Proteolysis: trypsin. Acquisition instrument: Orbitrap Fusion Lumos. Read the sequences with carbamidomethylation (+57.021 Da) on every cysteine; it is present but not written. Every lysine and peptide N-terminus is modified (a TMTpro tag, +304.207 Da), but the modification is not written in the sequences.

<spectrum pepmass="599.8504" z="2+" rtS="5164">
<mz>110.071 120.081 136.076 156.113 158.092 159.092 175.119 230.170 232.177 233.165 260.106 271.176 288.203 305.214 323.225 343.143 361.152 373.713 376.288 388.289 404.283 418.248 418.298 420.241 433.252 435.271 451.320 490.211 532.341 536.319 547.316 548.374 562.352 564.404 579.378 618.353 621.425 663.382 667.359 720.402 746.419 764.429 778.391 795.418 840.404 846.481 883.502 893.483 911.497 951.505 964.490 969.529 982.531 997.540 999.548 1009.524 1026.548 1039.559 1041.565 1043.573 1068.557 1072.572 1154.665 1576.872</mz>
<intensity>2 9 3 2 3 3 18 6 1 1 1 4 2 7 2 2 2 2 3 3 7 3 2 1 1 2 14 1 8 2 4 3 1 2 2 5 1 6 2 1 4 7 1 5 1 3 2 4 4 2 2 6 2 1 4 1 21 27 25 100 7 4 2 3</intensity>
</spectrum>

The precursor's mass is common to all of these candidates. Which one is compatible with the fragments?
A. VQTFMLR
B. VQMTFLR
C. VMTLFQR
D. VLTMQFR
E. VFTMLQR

B, sequence VQMTFLR. Count the b and y ions that match: 7 for A, 11 for B, 3 for C, 3 for D and 3 for E.

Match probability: 99%
Peak assignments:
imm. F: 120.081
y1-NH3: 158.092
y1: 175.119
y2-NH3: 271.176
y2: 288.203
cleaved tag: 305.214
int QMT-H2O: 343.143
int QMT: 361.152
a1: 376.288
b1: 404.283
y3-NH3: 418.248
y3: 435.271
b2: 532.341
y4: 536.319
b3: 663.382
y5: 667.359
b4-H2O: 746.419
b4: 764.429
y6-NH3: 778.391
y6: 795.418
a5: 883.502
b5-H2O: 893.483
b5: 911.497